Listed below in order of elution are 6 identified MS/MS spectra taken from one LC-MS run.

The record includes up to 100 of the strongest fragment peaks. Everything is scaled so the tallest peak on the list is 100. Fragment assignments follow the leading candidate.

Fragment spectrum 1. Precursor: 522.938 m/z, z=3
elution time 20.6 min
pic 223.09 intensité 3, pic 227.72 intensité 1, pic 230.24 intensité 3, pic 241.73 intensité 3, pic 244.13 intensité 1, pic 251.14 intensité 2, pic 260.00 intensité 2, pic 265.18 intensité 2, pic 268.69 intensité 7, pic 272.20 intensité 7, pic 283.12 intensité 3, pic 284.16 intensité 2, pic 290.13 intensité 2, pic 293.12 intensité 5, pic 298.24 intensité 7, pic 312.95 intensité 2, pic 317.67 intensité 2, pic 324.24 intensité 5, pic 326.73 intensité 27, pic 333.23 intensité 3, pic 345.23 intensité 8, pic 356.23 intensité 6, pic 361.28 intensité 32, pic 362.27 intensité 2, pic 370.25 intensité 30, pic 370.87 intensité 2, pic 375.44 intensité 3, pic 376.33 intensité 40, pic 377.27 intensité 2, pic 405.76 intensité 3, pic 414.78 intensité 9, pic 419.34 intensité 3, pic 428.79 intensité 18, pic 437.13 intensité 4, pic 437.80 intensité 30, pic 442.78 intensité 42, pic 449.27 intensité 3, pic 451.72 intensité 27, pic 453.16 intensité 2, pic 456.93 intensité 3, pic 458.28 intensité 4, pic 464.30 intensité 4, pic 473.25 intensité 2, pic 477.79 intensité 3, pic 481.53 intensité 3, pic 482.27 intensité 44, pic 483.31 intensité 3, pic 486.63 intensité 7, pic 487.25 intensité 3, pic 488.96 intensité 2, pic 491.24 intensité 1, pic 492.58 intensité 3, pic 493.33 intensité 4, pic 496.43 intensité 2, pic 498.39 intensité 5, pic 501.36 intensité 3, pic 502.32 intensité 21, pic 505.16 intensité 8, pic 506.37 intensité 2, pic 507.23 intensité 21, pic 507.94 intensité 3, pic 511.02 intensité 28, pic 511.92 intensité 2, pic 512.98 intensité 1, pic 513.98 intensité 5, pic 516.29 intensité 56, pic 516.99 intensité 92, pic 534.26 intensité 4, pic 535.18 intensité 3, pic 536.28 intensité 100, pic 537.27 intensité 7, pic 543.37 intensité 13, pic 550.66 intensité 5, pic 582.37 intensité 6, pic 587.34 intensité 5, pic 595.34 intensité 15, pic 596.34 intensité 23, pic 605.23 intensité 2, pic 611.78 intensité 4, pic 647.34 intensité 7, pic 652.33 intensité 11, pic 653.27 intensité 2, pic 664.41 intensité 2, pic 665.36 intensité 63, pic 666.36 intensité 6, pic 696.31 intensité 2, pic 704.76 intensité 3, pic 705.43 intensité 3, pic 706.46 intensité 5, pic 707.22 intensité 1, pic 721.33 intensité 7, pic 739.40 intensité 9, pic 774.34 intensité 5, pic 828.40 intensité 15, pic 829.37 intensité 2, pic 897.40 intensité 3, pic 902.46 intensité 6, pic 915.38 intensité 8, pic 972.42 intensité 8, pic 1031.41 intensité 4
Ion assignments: b4 2+ 326.73 | b1 345.23 | b5-H2O 2+ 361.28 | b5 2+ 370.25 | y1 376.33 | y1 13C 377.27 | y4 2+ 414.78 | b6-H2O 2+ 442.78 | b6 2+ 451.72 | y5 2+ 458.28 | b2 482.27 | b2 13C 483.31 | b7-H2O 2+ 507.23 | b7 2+ 516.29 | precursor-H2O 3+ 516.99 | y2 536.28 | y2 13C 537.27 | y7 2+ 543.37 | b3 595.34 | b8 2+ 596.34 | y8 2+ 611.78 | y3-H2O 647.34 | b4 652.33 | b4 13C 653.27 | y3 665.36 | y3 13C 666.36 | b5 739.40 | y4 828.40 | y4 13C 829.37 | b6 902.46 | y5 915.38 | y6 972.42 | b7 1031.41
Sequence: (+229.16)-N(+0.98)HLGSYEC(+57.02)K(+229.16) (confidence 99%)

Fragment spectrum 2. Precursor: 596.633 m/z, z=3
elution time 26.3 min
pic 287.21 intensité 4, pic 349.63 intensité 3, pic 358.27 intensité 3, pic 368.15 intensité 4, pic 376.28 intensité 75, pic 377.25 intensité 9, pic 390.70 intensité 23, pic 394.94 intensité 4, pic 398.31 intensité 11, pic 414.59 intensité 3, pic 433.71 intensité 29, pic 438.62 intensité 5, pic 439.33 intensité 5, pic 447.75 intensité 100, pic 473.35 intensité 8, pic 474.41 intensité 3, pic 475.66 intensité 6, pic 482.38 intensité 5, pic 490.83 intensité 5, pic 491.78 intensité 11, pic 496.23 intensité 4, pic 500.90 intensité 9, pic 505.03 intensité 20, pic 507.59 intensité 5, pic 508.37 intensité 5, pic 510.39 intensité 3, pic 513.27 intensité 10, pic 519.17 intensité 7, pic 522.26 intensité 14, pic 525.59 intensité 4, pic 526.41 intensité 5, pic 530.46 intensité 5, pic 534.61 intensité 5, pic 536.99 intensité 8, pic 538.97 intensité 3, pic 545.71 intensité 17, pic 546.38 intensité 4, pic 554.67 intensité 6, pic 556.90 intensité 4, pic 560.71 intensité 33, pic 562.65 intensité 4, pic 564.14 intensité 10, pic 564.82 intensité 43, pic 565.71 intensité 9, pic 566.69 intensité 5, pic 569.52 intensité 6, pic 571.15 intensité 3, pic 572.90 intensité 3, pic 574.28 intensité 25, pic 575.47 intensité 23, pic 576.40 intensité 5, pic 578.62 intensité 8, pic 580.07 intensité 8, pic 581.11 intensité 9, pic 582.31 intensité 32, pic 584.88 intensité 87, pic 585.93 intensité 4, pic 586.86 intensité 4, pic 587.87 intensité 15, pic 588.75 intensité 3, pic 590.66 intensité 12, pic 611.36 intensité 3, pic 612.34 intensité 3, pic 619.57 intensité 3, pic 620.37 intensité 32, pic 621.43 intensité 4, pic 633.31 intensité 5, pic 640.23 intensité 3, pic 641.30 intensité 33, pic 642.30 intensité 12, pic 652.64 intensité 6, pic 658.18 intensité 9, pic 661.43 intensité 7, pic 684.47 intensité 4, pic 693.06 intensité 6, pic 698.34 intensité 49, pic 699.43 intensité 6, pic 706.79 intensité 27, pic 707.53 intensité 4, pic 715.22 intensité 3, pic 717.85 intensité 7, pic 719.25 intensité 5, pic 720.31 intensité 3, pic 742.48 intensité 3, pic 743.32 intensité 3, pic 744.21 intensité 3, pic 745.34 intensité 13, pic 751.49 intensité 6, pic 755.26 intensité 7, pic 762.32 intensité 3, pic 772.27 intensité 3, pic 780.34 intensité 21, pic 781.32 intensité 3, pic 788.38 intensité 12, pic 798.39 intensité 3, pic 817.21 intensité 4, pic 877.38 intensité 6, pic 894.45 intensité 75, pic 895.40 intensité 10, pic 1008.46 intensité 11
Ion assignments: b1 287.21 | y1-H2O 358.27 | y1 376.28 | y1 13C 377.25 | y4 2+ 390.70 | b6 2+ 398.31 | b7 2+ 447.75 | b8 2+ 505.03 | y7 2+ 545.71 | y8 2+ 574.28 | b9 2+ 584.88 | precursor-H2O 3+ 590.66 | y3 620.37 | y3 13C 621.43 | b4 641.30 | b5 698.34 | b5 13C 699.43 | b11 2+ 706.79 | y4-H2O 762.32 | y4 780.34 | y4 13C 781.32 | y5 894.45 | y5 13C 895.40 | b8 1008.46
Sequence: (+229.16)-GPPC(+57.02)GPVNC(+57.02)N(+0.98)EK(+229.16) (confidence 99%)

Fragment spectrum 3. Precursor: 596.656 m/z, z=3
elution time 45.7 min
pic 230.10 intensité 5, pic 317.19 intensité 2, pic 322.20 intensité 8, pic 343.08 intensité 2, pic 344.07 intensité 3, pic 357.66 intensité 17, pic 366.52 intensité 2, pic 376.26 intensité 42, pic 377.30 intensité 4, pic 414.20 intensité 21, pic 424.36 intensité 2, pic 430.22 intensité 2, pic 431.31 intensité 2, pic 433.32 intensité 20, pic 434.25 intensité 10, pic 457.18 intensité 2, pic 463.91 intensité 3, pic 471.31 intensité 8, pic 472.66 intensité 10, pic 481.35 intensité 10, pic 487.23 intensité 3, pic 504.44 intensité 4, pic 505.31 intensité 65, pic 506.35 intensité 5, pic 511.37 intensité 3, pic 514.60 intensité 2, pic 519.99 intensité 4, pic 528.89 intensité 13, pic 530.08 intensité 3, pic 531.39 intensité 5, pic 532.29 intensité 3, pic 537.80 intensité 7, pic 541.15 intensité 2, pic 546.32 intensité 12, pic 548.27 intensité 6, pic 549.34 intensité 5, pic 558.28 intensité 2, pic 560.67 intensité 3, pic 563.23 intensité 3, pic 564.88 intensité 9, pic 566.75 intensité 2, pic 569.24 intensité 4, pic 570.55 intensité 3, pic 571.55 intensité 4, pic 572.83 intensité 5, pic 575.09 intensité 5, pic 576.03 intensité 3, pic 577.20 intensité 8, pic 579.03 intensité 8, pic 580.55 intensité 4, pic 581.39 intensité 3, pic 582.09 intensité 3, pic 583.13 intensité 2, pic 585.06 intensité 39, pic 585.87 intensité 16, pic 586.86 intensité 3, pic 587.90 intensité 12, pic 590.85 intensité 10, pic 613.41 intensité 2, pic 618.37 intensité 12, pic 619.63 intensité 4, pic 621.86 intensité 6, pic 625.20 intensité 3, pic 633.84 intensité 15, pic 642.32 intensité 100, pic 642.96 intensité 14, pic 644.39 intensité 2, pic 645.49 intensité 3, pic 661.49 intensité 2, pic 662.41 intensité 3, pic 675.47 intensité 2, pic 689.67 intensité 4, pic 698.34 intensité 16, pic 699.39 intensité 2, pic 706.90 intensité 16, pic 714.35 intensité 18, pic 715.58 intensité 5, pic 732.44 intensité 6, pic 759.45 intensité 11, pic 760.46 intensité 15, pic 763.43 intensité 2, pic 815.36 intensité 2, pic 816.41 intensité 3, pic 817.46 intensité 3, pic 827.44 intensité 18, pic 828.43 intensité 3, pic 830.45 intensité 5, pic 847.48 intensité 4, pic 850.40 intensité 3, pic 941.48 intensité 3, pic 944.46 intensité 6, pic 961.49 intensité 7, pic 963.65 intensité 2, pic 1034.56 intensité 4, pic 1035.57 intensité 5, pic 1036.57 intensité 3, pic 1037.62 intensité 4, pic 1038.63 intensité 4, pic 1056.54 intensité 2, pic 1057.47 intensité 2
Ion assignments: y1 376.26 | y1 13C 377.30 | b6 2+ or b2-NH3 414.20 | y6 2+ 481.35 | y2 505.31 | y2 13C 506.35 | b8 2+ or y7-H2O 2+ 528.89 | y7 2+ 537.80 | b3 546.32 | precursor-H2O 3+ 590.85 | y3 618.37 | y9 2+ 621.86 | b10 2+ 642.32 | b11-H2O 2+ or b11-NH3 2+ 698.34 | b11 2+ 706.90 | b5 714.35 | y4 732.44 | b6 827.44 | b6 13C 828.43 | y5-NH3 830.45 | y5 847.48 | b7 941.48 | y6 961.49 | b8 1056.54
Sequence: (+229.16)-NSN(+0.98)PALNDNLEK(+229.16) (confidence 90%) or (+229.16)-N(+0.98)SNPALNDNLEK(+229.16) (confidence 10%)
Localization is not certain.

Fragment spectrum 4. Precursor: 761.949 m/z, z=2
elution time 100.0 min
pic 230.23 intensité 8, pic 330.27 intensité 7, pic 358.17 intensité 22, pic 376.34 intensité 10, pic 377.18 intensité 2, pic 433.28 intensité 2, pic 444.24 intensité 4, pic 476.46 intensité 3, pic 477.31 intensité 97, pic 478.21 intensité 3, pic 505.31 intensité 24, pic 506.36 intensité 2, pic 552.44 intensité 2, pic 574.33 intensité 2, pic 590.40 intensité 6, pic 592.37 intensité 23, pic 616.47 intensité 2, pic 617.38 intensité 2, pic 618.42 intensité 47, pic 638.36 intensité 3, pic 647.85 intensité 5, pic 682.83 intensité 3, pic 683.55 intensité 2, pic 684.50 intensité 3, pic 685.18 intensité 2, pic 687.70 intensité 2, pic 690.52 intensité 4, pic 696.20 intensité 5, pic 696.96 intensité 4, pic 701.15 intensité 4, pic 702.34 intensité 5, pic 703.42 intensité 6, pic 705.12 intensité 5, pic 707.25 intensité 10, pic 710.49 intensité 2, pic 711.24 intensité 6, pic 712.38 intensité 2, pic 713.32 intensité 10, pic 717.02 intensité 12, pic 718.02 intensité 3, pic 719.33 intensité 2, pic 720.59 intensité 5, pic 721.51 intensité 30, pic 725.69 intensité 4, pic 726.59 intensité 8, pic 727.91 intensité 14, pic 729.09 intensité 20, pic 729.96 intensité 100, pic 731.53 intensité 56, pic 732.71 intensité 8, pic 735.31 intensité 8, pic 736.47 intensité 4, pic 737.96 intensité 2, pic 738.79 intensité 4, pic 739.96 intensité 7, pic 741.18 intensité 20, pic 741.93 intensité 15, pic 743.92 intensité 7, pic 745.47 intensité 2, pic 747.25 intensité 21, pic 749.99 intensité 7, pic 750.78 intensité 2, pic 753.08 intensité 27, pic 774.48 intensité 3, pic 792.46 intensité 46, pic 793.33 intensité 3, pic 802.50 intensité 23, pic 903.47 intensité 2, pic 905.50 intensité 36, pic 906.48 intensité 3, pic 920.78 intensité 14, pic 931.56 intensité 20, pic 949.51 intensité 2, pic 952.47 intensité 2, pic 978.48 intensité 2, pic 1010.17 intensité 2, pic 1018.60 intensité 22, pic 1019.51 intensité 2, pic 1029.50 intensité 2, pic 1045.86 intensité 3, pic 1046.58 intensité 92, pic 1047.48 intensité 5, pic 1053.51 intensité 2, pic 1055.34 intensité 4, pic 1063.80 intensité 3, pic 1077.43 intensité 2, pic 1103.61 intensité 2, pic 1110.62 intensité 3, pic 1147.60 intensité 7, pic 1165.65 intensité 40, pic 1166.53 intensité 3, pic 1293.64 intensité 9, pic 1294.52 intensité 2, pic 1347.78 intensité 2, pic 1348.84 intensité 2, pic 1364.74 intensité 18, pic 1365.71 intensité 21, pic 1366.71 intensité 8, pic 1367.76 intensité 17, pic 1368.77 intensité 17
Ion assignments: a1 330.27 | b1 358.17 | y1 376.34 | y1 13C 377.18 | y2 or a2 477.31 | b2 505.31 | b2 13C 506.36 | a3 590.40 | y3 592.37 | b3 618.42 | y4-H2O 703.42 | y4 721.51 | b4 731.53 | b4 13C 732.71 | precursor-H2O 2+ 753.08 | y5 792.46 | y5 13C 793.33 | b5 802.50 | y6 905.50 | y6 13C 906.48 | b6 931.56 | y7 1018.60 | y7 13C 1019.51 | b7-NH3 1029.50 | b7 1046.58 | b7 13C 1047.48 | b8 1147.60 | y8 1165.65 | y8 13C 1166.53
Sequence: (+229.16)-QFLLAEDTK(+229.16) (confidence 99%)

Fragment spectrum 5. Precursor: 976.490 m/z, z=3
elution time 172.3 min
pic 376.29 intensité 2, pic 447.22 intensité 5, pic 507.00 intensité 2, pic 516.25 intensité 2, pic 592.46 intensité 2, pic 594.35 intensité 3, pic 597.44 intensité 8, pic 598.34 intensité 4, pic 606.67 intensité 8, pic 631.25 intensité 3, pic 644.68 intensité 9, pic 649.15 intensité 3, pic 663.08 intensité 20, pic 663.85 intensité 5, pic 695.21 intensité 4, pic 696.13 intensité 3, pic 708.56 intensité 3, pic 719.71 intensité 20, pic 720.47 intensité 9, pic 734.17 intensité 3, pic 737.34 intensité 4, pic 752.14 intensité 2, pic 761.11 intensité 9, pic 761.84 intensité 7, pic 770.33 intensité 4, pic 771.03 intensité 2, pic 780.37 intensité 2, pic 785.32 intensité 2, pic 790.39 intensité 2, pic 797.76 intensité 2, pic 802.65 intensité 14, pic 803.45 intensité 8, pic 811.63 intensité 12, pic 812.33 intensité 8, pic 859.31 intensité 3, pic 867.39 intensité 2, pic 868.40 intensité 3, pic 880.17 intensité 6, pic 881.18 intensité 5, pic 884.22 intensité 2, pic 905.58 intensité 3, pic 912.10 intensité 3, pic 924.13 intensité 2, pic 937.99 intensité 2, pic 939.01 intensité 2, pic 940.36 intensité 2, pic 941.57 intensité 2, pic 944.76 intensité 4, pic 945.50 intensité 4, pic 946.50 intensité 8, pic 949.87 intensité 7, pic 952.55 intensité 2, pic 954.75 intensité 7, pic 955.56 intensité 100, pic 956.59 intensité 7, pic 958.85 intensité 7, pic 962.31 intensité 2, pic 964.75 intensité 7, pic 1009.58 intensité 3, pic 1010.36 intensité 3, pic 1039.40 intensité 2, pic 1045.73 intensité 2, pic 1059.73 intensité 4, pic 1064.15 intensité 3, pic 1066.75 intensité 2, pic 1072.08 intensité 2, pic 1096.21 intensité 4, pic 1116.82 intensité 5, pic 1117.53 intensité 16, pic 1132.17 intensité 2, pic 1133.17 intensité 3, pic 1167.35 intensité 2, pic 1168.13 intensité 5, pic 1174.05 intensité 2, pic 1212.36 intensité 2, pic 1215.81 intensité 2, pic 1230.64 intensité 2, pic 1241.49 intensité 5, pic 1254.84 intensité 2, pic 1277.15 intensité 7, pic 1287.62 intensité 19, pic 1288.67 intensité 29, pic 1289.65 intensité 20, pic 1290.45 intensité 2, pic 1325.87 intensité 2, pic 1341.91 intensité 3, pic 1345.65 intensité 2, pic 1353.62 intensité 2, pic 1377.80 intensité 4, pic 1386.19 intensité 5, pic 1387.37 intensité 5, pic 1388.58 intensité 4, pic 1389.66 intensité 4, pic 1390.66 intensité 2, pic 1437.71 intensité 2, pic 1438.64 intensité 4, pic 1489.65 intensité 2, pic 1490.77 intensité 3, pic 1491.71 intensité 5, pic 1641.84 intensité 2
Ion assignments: y1 376.29 | y2 447.22 | y3 594.35 | b8-H2O 2+ 597.44 | y9 2+ 644.68 | b9 2+ 663.08 | b10 2+ 719.71 | b11-H2O 2+ 761.11 | y5 780.37 | b12-H2O 2+ 811.63 | y6 867.39 | y9 1287.62 | b10 1437.71 | y11 1489.65 | y11 13C 1490.77
Sequence: (+229.16)-LHFSC(+57.02)SSYLITTPC(+57.02)YSDAFAK(+229.16) via the M+1 peak (confidence 99%)

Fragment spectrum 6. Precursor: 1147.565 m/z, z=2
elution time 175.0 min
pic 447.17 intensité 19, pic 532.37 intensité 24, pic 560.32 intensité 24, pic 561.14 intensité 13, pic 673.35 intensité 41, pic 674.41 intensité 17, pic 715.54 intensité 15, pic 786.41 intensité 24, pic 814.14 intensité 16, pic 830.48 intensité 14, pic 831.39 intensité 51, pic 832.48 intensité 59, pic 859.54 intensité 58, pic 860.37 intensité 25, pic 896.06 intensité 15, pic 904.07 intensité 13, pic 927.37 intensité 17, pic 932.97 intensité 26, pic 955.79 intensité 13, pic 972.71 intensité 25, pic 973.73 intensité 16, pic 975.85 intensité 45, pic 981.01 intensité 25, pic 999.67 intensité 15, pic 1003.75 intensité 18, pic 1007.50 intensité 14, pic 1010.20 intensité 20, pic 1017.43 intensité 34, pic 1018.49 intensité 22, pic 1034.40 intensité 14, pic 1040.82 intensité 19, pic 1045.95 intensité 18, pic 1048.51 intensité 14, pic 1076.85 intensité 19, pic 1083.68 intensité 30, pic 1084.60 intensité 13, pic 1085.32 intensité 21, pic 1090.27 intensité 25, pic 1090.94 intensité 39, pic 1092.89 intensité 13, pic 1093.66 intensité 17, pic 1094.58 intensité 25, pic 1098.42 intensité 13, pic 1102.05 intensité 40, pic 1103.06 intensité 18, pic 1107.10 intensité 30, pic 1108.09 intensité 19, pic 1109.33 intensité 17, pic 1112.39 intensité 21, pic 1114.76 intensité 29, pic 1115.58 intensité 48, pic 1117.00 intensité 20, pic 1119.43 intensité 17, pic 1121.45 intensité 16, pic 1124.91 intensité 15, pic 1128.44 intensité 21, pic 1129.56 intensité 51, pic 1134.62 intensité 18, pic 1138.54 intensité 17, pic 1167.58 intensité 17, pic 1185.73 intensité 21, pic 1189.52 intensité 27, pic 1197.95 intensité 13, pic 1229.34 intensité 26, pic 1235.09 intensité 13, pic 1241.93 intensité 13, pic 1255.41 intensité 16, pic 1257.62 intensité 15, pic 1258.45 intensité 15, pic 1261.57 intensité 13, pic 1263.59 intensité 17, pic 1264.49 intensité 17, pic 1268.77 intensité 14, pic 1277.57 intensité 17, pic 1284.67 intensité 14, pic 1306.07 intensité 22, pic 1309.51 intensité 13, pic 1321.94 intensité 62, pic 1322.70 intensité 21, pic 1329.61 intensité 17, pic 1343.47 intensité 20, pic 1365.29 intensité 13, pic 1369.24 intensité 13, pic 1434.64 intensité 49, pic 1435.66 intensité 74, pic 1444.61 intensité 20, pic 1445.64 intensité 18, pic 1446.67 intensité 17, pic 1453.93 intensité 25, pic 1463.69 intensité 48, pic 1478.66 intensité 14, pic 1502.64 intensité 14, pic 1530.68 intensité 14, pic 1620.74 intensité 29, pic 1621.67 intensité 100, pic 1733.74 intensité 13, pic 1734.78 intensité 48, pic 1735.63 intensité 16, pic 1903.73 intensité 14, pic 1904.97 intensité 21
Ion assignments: b2 447.17 | a3 532.37 | b3 560.32 | b4 673.35 | b4 13C 674.41 | y7 831.39 | b6 859.54 | b6 13C 860.37 | y8 1017.43 | y8 13C 1018.49 | b9 1189.52 | y12 1434.64 | b11-H2O 1444.61 | b11-H2O 13C 1445.64 | y14 1620.74 | y15 1733.74
Sequence: (+229.16)-C(+57.02)GIIGEIGC(+57.02)SWPLTESER via the M+1 peak (confidence 99%)

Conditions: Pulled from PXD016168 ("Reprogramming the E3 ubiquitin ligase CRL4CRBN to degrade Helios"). The specimen is from Homo sapiens. The sample: run type: fraction series; strain: Jurkat; material: cells; health: T-cell acute lymphoblastic leukemia cell line; time: 4 hours; tmt channels: vehicle (DMSO) x3, ALV1 1 µM, ALV2 1 µM; fraction: 3. Digestion was done with trypsin. The spectra come from Orbitrap Fusion Lumos, and fragmentation was by CID. Fragment m/z values are accurate only to about 0.5.